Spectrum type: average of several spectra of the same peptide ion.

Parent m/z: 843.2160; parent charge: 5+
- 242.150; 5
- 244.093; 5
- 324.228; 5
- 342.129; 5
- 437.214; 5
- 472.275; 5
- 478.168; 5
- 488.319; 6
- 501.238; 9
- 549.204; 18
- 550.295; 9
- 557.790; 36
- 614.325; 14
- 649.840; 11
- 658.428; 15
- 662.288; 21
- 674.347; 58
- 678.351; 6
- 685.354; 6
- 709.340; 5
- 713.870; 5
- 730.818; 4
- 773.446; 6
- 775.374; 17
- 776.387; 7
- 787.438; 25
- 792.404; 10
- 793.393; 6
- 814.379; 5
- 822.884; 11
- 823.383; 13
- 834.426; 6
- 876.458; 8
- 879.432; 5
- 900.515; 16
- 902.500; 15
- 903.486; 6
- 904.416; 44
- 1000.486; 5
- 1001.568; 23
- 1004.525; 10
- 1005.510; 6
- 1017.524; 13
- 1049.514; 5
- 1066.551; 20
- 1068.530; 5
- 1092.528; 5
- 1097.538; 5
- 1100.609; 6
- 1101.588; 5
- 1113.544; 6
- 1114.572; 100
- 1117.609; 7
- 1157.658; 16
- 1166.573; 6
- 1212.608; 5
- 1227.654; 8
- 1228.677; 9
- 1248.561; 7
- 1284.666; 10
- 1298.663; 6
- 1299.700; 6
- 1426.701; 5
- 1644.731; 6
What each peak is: 1114.572 is y10 | 557.790 is y10(2+) | 902.500 is y8 | 658.428 is y6 | 614.325 is y11(2+) | 1017.524 is y9 | 1284.666 is y12 | 1228.677 is y11+i | 1227.654 is y11 | 1117.609 is y21(2+) | 773.446 is y7 | 488.319 is y4 | 1298.663 is y24-H2O(2+) | 1097.538 is y10-NH3 | 1000.486 is y9-NH3 | 342.129 is int PDE
Possible peptides:
1. VDDAEDAKEADYYLNEHIPDIAIVDLGLPDEDGLSLIR	uncertain, 60%

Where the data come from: Organism of origin: Escherichia coli. Precursor fragmentation: HCD.